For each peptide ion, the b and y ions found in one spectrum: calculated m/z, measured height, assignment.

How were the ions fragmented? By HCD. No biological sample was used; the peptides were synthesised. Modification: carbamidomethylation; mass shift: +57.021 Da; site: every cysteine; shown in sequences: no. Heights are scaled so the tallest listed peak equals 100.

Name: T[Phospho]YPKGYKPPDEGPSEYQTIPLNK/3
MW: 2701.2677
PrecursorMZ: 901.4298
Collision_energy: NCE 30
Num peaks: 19
147.113 5 y1
261.156 18 y2
374.240 3 y3
471.293 100 y4
584.377 3 y5
645.340 6 y11^2
685.424 4 y6
813.483 4 y7
844.412 4 y15^2
892.939 29 y16^2
956.986 4 y17^2
976.546 6 y8
1038.518 3 y18^2
1067.029 21 y19^2
1116.498 2 b19^2
1131.076 12 y20^2
1179.602 23 y21^2
1192.621 4 y10
1346.695 5 y12

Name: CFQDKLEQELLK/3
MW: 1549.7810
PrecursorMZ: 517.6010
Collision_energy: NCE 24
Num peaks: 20
147.113 24 y1
260.197 9 y2
308.106 24 b2
373.281 6 y3
396.689 6 b6^2
436.165 6 b3
436.758 6 y7^2
461.210 12 b7^2
500.806 9 y8^2
502.324 9 y4
551.192 9 b4
558.319 32 y9^2
589.761 21 b9^2
622.348 100 y10^2
630.382 26 y5
679.287 9 b5
695.882 50 y11^2
759.425 29 y6
792.371 9 b6
872.509 9 y7

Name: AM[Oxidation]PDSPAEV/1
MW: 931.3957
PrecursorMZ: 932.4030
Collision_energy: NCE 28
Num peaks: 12
219.080 16 b2
247.129 4 y2
318.166 1 y3
415.219 59 y4
431.159 2 b4
502.251 17 y5
518.192 17 b5
615.244 4 b6
686.281 6 b7
714.330 100 y7
815.324 12 b8
861.366 1 y8

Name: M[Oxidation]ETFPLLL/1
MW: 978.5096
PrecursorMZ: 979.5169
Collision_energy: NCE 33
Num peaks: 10
245.186 33 y2
277.085 83 b2
358.270 5 y3
378.133 65 b3
455.323 100 y4
525.201 17 b4
602.391 16 y5
622.254 7 b5
735.338 7 b6
848.422 5 b7

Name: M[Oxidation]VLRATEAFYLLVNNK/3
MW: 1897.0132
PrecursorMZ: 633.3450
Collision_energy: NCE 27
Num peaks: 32
147.113 4 y1
247.111 3 b2
261.156 9 y2
294.179 2 y5^2
344.694 4 b6^2
350.721 6 y6^2
360.195 1 b3
375.199 31 y3
409.215 24 b7^2
432.253 8 y7^2
444.734 51 b8^2
474.267 69 y4
505.787 2 y8^2
518.268 37 b9^2
587.351 100 y5
599.800 43 b10^2
656.351 17 y11^2
688.381 4 b6
700.435 77 y6
712.884 3 b12^2
769.920 2 y13^2
817.424 17 b7
826.462 10 y14^2
863.499 50 y7
875.996 2 y15^2
888.461 66 b8
1010.567 12 y8
1035.529 75 b9
1081.604 4 y9
1198.593 27 b10
1210.647 1 y10
1311.677 7 b11

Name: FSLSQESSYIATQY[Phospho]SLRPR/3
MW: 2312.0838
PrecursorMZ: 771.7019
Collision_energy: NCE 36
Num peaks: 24
175.119 24 y1
235.108 74 b2
272.172 69 y2
348.192 5 b3
428.273 4 y3
500.242 6 y7^2
541.357 5 y4
550.766 21 y8^2
586.285 40 y9^2
628.389 20 y5
642.827 42 y10^2
724.358 31 y11^2
767.874 33 y12^2
811.390 61 y13^2
871.419 45 y6
875.912 31 y14^2
983.457 80 y16^2
999.477 33 y7
1039.999 6 y17^2
1083.515 32 y18^2
1100.525 47 y8
1171.562 100 y9
1284.646 27 y10
1447.709 5 y11

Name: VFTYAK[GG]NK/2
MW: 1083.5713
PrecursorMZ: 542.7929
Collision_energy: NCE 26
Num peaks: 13
147.113 2 y1
247.144 32 b2
261.156 5 y2
348.192 10 b3
369.201 2 y5^2
419.725 9 y6^2
493.259 11 y7^2
503.294 10 y3
574.331 24 y4
737.394 33 y5
824.430 1 b6
838.442 100 y6
985.510 15 y7

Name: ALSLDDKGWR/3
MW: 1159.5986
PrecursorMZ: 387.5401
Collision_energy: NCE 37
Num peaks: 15
175.119 55 y1
185.128 19 b2
273.661 8 y4^2
331.174 15 y5^2
361.198 11 y2
372.200 2 b7^2
388.688 13 y6^2
418.220 84 y3
445.230 6 y7^2
488.746 4 y8^2
546.315 100 y4
661.342 42 y5
776.369 70 y6
889.453 6 y7
976.485 5 y8

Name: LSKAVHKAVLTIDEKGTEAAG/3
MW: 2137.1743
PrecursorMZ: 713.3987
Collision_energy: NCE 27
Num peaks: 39
147.076 45 y2
201.123 10 b2
218.114 13 y3
329.218 5 b3
382.742 21 b7^2
400.255 12 b4
418.261 34 b8^2
467.795 77 b9^2
499.324 14 b5
524.337 100 b10^2
574.861 64 b11^2
631.403 40 b12^2
633.320 7 y7
688.917 29 b13^2
751.907 10 y15^2
753.438 16 b14^2
762.363 17 y8
764.478 7 b7
817.485 15 b15^2
820.436 15 y16^2
835.515 10 b8
845.996 5 b16^2
869.970 12 y17^2
877.390 48 y9
896.520 17 b17^2
905.489 20 y18^2
934.583 19 b9
961.041 24 b18^2
969.536 12 y19^2
990.474 38 y10
996.560 55 b19^2
1013.052 5 y20^2
1047.667 12 b10
1091.521 48 y11
1148.715 6 b11
1204.606 28 y12
1261.799 4 b12
1303.674 7 y13
1374.711 7 y14

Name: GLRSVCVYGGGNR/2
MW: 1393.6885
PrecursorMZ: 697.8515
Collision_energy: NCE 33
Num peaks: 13
171.113 14 b2
175.119 57 y1
327.214 29 b3
460.226 29 y5
623.290 43 y6
722.358 29 y7
772.413 29 b7
882.389 71 y8
935.477 43 b8
981.457 43 y9
992.498 14 b9
1068.489 100 y10
1220.584 29 b12

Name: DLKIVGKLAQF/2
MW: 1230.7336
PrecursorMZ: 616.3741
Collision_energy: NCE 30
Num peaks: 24
166.086 10 y1
229.118 11 b2
294.145 20 y2
357.213 28 b3
365.182 6 y3
434.287 1 b8^2
438.271 2 y8^2
469.805 2 b9^2
470.297 80 b4
478.266 3 y4
502.319 72 y9^2
533.835 12 b10^2
558.861 28 y10^2
569.366 31 b5
606.361 7 y5
626.387 5 b6
663.382 61 y6
754.482 6 b7
762.451 100 y7
867.566 9 b8
875.535 71 y8
938.603 14 b9
1003.630 9 y9
1066.662 3 b10

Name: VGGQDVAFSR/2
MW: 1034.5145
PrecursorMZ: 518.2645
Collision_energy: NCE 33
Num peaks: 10
157.097 21 b2
175.119 59 y1
262.151 18 y2
409.219 29 y3
457.204 9 b5
480.257 82 y4
579.325 53 y5
694.352 71 y6
879.432 42 y8
936.453 100 y9